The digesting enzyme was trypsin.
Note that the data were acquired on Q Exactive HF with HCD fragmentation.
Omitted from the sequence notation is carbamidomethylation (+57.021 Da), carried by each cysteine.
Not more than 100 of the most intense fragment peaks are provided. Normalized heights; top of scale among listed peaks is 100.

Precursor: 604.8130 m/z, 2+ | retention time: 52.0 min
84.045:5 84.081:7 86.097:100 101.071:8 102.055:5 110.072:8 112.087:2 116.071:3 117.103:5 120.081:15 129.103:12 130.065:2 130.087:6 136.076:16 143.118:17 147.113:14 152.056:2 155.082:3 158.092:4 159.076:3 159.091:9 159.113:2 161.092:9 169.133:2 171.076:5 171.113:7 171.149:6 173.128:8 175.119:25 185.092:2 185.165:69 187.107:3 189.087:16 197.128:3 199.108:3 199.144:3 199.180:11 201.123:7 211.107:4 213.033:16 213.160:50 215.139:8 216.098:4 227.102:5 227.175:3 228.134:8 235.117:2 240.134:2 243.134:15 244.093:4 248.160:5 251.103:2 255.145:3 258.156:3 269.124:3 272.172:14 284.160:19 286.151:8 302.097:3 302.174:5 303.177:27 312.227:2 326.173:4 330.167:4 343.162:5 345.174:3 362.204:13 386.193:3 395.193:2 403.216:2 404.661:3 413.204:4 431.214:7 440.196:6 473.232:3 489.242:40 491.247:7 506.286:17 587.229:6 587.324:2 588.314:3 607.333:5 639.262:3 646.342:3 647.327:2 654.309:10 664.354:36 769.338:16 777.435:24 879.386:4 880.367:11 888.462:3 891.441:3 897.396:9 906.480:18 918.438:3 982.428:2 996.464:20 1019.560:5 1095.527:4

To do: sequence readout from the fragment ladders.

Precursor (2+) at m/z 604.8130: neutral mass 1207.611 Da.

y series, C-terminal residue first, counted from water plus a proton (19.018):
y1 147.113: +128.095 = K
y2 248.160: +101.047 = T
y3 362.204: +114.044 = N
y4 491.247: +129.043 = E
y5 654.309: +163.062 = Y
y6 769.338: +115.029 = D
y7 897.396: +128.058 = Q
y8 996.464: +99.068 = V
y9 1095.527: +99.063 = V
Going from the last y ion to the whole peptide (MH+): 113.09 = L/I

The b ladder begins at 1.007 (a proton) and is read from the N-terminus:
b2 213.160: +212.153 = a mass that would fit L/I + V
b3 312.227: +99.067 = V

Peptide match IVVQDYENTK; calc. mass 1207.608 Da. The steps do not tell L from I, so the letters chosen there are not shown by the ladders.

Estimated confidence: secure
Assignments: y1+ (147.113); y2+ (248.160); y3+ (362.204); y4+ (491.247); y5+ (654.309); y6+ (769.338); y7+ (897.396); y8+ (996.464); y9+ (1095.527); b2+ (213.160); b3+ (312.227); y1-H2O+ (129.103); y1-NH3+ (130.087); y3-NH3+ (345.174); y4-H2O+ (473.232); y7-H2O+ (879.386); y7-NH3+ (880.367); y7-H2O++ (440.196); a2+ (185.165); internal-VQD (343.162); immonium E-H2O (84.045); immonium K-NH3 (84.081); immonium L/I (86.097); immonium Q (101.071); immonium E (102.055); immonium Y (136.076)